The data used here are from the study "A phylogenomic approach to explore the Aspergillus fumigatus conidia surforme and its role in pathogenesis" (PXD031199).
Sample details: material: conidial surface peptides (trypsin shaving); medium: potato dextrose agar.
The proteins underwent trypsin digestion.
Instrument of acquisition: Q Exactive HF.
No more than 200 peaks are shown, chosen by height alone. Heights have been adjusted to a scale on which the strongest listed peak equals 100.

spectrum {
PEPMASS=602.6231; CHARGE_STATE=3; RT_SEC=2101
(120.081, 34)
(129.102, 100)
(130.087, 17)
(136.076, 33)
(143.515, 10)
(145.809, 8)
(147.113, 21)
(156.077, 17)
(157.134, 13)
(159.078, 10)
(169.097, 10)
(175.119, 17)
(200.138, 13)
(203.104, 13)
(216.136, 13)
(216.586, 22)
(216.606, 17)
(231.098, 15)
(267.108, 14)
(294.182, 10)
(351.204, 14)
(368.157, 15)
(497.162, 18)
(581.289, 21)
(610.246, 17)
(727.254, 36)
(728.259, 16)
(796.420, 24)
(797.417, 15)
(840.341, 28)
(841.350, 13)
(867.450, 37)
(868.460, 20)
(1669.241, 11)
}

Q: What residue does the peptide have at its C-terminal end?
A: Lysine [K].

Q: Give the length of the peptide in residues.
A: The peptide has 16 residues.

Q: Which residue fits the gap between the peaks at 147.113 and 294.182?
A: The spacing comes out at 147.069. That corresponds to phenylalanine (F), residue mass 147.068.

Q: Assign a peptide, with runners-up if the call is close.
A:
1) TEHEDDLVASKTEGFK | 99%

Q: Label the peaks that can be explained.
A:
y1-H2O 129.102
b6 727.254
imm F 120.081
b7 840.341
y7 796.420
y5 581.289
y1 147.113
HEDD internal 497.162
y1-NH3 130.087
b6 isotope 728.259
b2 231.098
y7 isotope 797.417
b3 368.157
EH internal 267.108
y3 351.204
a2 203.104
SK internal 216.136
b7 isotope 841.350
y2 294.182
AS internal 159.078

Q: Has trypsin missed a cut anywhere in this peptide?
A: Total missed: 1 (after K11).

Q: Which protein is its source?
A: Rho GDP-dissociation inhibitor (ALT_6947, A0AAN5YRH4, Aspergillus lentulus), residues 2 to 17; it is shared, with other genes numbering 1.

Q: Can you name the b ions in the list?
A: b2, b3, b6 and b7.

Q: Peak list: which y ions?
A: y1, y2, y3, y5 and y7.